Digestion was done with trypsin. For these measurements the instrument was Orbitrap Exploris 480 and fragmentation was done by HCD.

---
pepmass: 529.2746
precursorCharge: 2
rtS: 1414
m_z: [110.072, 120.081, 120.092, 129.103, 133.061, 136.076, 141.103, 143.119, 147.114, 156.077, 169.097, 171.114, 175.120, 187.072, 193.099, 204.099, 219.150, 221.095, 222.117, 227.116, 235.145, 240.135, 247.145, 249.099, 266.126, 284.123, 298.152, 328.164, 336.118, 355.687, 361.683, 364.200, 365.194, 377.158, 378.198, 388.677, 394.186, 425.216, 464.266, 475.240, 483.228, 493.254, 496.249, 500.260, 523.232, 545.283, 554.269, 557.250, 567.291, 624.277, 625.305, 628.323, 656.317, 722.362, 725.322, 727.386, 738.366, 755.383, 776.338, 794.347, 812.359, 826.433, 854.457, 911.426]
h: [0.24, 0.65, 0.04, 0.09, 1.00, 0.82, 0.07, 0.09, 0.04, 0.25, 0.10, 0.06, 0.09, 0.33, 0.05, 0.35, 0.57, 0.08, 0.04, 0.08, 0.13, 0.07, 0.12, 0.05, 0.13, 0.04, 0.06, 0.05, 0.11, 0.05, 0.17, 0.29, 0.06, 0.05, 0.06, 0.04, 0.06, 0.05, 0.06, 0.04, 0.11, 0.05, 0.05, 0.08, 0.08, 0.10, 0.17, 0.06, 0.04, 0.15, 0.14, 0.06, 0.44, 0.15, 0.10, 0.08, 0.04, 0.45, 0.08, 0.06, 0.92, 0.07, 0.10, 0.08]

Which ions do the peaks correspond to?
m/z 133.061: y1
m/z 136.076: imm. Y
m/z 755.383: b6
m/z 656.317: b5
m/z 204.099: y2
m/z 187.072: y2-NH3
m/z 110.072: imm. H
m/z 235.145: a2
m/z 854.457: b7
m/z 727.386: a6
m/z 628.323: a5
m/z 464.266: internal HQVV
m/z 394.186: internal QHQ
m/z 557.250: internal YQHQ
m/z 365.194: internal HQV
m/z 378.198: b6++
m/z 493.254: internal QHQV
m/z 738.366: b6-NH3

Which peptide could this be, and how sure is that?
VYQHQVVAN (highly likely, 95%)

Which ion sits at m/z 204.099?
mz=204.099; ion=y2; description=the last 2 residues (AN), charge 1+

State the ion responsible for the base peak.
m/z 133.061, ion y1, the last residue (N), charge 1+.